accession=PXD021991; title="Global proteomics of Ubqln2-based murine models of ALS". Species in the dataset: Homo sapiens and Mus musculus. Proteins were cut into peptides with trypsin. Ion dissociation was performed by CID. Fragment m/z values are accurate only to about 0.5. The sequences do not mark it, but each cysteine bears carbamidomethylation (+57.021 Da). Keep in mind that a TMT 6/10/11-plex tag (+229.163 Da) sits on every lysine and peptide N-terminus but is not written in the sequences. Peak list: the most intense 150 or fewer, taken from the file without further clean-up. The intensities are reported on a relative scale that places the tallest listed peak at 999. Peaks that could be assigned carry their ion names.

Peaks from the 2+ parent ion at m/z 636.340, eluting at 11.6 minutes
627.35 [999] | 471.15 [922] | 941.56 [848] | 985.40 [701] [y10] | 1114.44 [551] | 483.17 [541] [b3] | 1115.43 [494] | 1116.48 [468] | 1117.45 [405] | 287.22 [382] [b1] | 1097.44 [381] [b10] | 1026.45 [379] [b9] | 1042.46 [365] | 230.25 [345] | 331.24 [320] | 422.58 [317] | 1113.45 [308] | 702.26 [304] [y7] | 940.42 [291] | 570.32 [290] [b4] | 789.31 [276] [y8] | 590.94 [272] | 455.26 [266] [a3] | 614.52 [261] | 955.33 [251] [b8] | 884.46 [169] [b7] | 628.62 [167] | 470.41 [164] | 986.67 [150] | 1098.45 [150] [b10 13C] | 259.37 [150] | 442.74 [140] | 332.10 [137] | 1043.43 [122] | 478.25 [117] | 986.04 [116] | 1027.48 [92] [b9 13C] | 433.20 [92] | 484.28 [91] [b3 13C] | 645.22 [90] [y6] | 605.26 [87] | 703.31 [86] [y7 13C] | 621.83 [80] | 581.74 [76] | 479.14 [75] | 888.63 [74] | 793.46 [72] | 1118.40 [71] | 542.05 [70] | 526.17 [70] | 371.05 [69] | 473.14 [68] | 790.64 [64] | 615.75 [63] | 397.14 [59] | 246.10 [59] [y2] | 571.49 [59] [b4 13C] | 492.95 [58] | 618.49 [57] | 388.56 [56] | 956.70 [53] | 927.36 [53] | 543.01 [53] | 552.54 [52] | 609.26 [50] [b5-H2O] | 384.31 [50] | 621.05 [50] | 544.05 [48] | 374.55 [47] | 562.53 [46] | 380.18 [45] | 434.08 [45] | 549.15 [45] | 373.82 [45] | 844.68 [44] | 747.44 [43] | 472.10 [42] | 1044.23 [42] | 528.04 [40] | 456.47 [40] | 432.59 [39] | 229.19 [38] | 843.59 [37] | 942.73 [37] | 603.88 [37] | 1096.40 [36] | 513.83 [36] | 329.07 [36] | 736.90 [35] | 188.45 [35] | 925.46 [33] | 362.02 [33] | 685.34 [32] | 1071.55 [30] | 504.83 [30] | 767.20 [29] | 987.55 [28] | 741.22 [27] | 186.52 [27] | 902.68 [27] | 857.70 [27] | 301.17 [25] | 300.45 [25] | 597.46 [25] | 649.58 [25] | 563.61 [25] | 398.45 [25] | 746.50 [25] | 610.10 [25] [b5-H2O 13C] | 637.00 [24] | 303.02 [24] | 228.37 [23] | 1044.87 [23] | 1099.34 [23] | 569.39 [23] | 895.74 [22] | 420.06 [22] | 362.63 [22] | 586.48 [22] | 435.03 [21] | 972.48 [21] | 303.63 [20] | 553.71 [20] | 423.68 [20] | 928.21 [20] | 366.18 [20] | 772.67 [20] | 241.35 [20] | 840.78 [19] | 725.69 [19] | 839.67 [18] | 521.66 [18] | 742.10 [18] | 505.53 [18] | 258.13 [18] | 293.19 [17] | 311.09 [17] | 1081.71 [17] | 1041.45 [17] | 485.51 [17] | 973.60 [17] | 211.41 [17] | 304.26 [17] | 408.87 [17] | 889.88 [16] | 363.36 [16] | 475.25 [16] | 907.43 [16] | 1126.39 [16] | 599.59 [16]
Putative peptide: GPVSGPCAAAR, probability 0.99
Calculated monoisotopic mass: 1270.6655 Da
Bond coverage: 8 of 10
Neutral mass: 1270.665 Da
Stretches of unproven order: P2-V3, P6-C7